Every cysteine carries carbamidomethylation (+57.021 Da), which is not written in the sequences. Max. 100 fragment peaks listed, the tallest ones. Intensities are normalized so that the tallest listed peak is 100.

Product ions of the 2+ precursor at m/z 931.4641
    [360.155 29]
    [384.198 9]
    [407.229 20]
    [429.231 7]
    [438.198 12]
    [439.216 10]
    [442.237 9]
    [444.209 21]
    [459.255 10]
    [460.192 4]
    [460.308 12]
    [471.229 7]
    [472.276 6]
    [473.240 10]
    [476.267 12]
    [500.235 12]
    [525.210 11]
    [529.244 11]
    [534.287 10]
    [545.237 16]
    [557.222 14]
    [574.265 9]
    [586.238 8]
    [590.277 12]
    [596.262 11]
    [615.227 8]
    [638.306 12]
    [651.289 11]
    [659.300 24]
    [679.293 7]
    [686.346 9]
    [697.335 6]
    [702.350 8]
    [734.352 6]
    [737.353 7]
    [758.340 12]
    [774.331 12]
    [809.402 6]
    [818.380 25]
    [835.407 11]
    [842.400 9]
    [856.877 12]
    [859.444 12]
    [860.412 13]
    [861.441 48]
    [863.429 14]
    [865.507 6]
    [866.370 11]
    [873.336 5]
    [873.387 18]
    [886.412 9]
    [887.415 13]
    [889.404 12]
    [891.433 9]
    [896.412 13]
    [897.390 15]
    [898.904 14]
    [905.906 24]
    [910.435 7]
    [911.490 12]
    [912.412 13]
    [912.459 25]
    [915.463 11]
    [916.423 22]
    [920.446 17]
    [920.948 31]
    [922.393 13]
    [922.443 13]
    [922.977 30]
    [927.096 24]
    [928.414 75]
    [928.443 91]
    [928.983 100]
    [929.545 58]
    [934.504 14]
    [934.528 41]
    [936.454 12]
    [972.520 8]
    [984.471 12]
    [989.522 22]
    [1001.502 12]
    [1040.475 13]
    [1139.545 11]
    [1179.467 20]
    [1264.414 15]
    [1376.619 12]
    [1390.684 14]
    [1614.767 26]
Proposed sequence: IMDIGEDVKPLNSSDTK - 99%
Mods: none
Molecular formula: C78H132N20O30S
Calculated mass: 1860.9139 Da
Precursor error: -0.1 ppm
Share of listed intensity explained: 17%
Bond coverage: 9 of 16
Residues the ladder does not order: I1-M2, G5-E6, P10-L11, N12-D15, T16-K17
What each peak is:
360.155: b3
473.240: b4
651.289: y6
659.300: b6
686.346: y13-18^2
774.331: b7
809.402: y15^2
861.441: y8
873.387: b8
922.443: precursor-18^2
984.471: b9-17
989.522: y9
1001.502: b9
1614.767: b15

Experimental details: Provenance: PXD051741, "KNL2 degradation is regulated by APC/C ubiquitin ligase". Derived from Arabidopsis thaliana. Sample details: extract: IgG bead affinity purification, in-gel tryptic digest. Peptides were generated by digestion with trypsin. MS instrument: maXis.